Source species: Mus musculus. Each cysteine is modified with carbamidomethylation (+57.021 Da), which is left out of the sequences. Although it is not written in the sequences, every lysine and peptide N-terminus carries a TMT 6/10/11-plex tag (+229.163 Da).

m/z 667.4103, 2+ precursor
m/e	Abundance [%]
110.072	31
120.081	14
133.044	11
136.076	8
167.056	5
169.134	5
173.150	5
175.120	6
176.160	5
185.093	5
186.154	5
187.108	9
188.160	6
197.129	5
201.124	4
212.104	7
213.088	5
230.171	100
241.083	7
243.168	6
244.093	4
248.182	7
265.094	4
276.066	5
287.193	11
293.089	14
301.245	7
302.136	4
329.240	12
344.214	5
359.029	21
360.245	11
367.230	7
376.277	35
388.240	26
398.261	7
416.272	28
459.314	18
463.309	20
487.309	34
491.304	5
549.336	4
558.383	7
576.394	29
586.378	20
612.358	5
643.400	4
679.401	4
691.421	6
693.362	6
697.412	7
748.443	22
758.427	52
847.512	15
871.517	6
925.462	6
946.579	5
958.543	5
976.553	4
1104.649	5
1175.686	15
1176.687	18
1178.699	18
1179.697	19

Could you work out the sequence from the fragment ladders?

Precursor m/z 667.4103 at 2+ works out to 1332.806 Da neutral mass.

y ions: C-terminus first, starting mass water plus a proton (19.018):
y1 376.277: +357.259 = K(+229.16)
y2 463.309: +87.032 = S
y3 576.394: +113.085 = L/I
y4 691.421: +115.027 = possibly D
y5 748.443: +57.022 = G
y6 847.512: +99.069 = V
y7 946.579: +99.067 = V
Mass difference, last y ion to MH+: 387.23 = tentatively A + S, or G + T, after taking off the terminal +229.16, order unknown

b ions read from the N-terminal end; the starting point is a proton (1.007):
b1 287.193: +286.186 = G with the terminal +229.16
b2 388.240: +101.047 = T
b3 487.309: +99.069 = V
b4 586.378: +99.069 = V
b5 643.400: +57.022 = G
b6 758.427: +115.027 = possibly D
b7 871.517: +113.090 = L/I
b8 958.543: +87.026 = S
Going from the last b ion to the whole peptide (MH+ minus water): 357.26 = K(+229.16)

These singly charged ions give only part of the sequence: GTVVG[115.027]LSK. Read L as L or I.

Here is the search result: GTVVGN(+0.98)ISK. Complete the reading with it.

The gap of 115.027 is N(+0.98), calculated 115.027.
Peptide mass: 1332.802 Da (calculated).

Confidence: secure
What each peak is: 230.171 = whole tag, 287.193 = b1, 360.245 = a2, 376.277 = y1, 388.240 = b2, 459.314 = a3, 463.309 = y2, 487.309 = b3, 558.383 = y3-H2O, 576.394 = y3, 586.378 = b4, 643.400 = b5, 691.421 = y4, 748.443 = y5, 758.427 = b6, 847.512 = y6, 871.517 = b7, 946.579 = y7, 958.543 = b8